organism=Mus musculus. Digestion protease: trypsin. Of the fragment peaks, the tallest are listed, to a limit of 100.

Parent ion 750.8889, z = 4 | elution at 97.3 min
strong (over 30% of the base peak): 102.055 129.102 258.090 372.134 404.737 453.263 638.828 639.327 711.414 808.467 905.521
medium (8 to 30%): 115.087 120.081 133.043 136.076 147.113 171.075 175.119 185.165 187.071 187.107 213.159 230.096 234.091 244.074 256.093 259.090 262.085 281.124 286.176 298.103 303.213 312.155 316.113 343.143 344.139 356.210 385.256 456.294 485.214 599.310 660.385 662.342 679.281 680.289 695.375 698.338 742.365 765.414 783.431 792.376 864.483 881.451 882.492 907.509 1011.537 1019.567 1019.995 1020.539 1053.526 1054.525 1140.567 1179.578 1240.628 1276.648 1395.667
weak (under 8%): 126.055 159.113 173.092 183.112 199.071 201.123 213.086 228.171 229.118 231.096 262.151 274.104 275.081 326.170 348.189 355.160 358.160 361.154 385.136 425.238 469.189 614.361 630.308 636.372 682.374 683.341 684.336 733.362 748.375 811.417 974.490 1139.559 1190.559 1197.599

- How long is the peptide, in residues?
  28 residues in total.

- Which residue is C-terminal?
  The residue is arginine (R).

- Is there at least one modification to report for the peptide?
  Yes. Present: carbamidomethylation on C18.

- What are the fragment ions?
  175.119 y1, 385.256 y3, 456.294 y4, 614.361 y6, 711.414 y7, 356.210 y7(2+), 808.467 y8, 404.737 y8(2+), 905.521 y9, 453.263 y9(2+), 1019.567 y10, 1276.648 y12, 638.828 y12(2+), 695.375 y13(2+), 231.096 b2, 783.431 b7, 882.492 b8, 1011.537 b9, 1140.567 b10, 1197.599 b11, 599.310 b11(2+), 630.308 y12-NH3(2+), 213.086 b2-H2O, 312.155 b3-H2O, 636.372 b6-H2O, 765.414 b7-H2O, 864.483 b8-H2O, 1395.667 b13-H2O, 698.338 b13-H2O(2+), 102.055 a1, 159.113 SV-CO internal, 183.112 TV-H2O internal, 185.165 VL-CO internal, 187.071 EG internal, 187.107 SV internal, 201.123 TV internal, 213.159 VL internal, 228.171 VK internal, 229.118 VE internal, 230.096 PC[+57.0215]-CO internal, 256.093 GES-H2O internal, 258.090 PC[+57.0215] internal, 259.090 EE internal, 274.104 GES internal, 275.081 C[+57.0215]N internal, 286.176 SVV internal, 298.103 EEG-H2O internal, 316.113 EEG internal, 326.170 PVE internal, 358.160 EVE internal, 372.134 PC[+57.0215]N internal, 425.238 PVEV internal, 469.189 PC[+57.0215]NP internal, 485.214 LPC[+57.0215]N internal, 133.043 immonium C(cam), 639.327 y12(2+) M+1

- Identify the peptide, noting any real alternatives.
  ETVKPVEVEEGESVVLPC[+57.0215]NPPPSAAPLR (confidence 0.99)
Apparently also in the isolation window: C[+57.0215]TVSFLLSEDGSGK, 2+, precursor 750.36. Ions: 147.113 y1, 262.085 b2, 348.189 y4, 361.154 b3, 792.376 y8, 1139.559 y11